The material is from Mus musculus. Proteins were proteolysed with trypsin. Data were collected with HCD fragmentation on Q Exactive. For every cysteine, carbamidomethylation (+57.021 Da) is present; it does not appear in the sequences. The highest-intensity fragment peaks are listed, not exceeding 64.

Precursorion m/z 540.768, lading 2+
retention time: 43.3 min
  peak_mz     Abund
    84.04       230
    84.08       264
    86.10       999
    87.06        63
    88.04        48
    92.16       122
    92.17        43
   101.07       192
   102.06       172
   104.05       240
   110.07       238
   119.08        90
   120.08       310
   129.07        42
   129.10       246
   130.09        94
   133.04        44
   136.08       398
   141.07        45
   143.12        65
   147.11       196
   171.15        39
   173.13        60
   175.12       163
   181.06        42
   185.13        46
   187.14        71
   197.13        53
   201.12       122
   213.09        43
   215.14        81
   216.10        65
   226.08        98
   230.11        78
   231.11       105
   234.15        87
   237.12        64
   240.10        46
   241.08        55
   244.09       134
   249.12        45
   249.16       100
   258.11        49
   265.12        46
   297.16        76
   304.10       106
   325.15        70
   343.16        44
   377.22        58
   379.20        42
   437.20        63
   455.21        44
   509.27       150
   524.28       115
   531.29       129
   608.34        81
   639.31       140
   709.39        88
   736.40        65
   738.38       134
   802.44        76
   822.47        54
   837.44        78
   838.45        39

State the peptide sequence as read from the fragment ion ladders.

Precursor: m/z 540.768; charge: 2+; neutral mass: 1079.521 Da.

From a start of water plus a proton (19.018), the y ions read from the C-terminal end:
y1 175.12: +156.10 = R
y3 377.22: +202.10 = perhaps T + T
y4 524.28: +147.06 = F
y5 639.31: +115.03 = D
y6 738.38: +99.07 = V
y7 837.44: +99.06 = V
MH+ exceeds the last y ion by 243.09, corresponding to possibly D + Q, or E + N, or G + W (order not shown)

b ladder (N-terminus first), start = proton (1.007):
b2 244.09: +243.08 = possibly D + Q, or E + N, or G + W (order not shown)
b3 343.16: +99.07 = V

So far the sequence reads [gap 243.08]VVDF[gap 202.10]R, with masses in place of the unread parts.

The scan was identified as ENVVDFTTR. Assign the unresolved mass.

EN accounts for the 243.08 gap (calc. 243.086).
TT accounts for the 202.10 gap (calc. 202.095).
Total: 1079.525 Da calculated, 1079.521 Da from the precursor.

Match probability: 99%
Fragment ions: imm(E-H2O) at 84.04 | imm(N) at 87.06 | imm(D) at 88.04 | a1 at 102.06 | imm(F) at 120.08 | y1 at 175.12 | a2 at 216.10 | b2-H2O at 226.08 | b2 at 244.09 | b3-H2O at 325.15 | b3 at 343.16 | y3 at 377.22 | y4 at 524.28 | y5 at 639.31 | y6 at 738.38 | y7 at 837.44